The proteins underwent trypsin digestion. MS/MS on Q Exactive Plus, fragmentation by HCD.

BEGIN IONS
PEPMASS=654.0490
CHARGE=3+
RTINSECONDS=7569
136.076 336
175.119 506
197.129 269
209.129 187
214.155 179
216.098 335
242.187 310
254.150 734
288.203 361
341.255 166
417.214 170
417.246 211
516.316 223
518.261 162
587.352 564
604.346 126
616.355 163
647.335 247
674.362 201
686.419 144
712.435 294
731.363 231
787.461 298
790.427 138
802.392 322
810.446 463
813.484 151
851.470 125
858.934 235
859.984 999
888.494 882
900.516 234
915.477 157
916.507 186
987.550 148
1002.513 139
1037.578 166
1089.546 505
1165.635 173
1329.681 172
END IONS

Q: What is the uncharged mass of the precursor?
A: 1959.125 Da, i.e. (m/z − 1.00728) × 3.

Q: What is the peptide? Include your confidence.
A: LKVGGNLIQHSTPVVELR
ID confidence: 0.99

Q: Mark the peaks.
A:
y1: 175.119
int. PV: 197.129
y3^2+: 209.129
b2: 242.187
y2: 288.203
b3: 341.255
y3: 417.246
y4: 516.316
y17^3+: 616.355
y6: 712.435
y15^2+: 810.446
y7: 813.484
y16-NH3^2+: 851.470
y16^2+: 859.984
y8: 900.516
y9: 1037.578
y10: 1165.635